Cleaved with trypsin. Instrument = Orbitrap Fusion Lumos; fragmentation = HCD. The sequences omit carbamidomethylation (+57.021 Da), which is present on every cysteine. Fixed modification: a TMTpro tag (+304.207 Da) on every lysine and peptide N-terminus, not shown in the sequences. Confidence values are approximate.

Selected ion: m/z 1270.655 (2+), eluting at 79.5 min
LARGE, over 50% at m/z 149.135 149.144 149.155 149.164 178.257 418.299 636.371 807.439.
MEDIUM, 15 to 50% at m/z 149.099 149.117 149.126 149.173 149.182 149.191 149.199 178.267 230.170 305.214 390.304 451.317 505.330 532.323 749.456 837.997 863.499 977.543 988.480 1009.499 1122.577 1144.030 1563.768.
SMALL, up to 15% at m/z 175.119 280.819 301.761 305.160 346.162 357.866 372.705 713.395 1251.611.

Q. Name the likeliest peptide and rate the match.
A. ISMINNPSQEISDSSTPIFR
Match confidence: very strong, 99%

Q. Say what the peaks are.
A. y1 = 175.119, y2-NH3 = 305.160, cleaved tag = 305.214, a1 = 390.304, b1 = 418.299, b2 = 505.330, y4 = 532.323, b3 = 636.371, b4 = 749.456, y7 = 807.439, b5 = 863.499, b6 = 977.543, y9 = 1009.499, y10 = 1122.577, y11 = 1251.611, y14 = 1563.768

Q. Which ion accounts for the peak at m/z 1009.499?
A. You are looking at y9 at m/z 1009.499, which corresponds to the last 9 residues (SDSSTPIFR), charge 1+.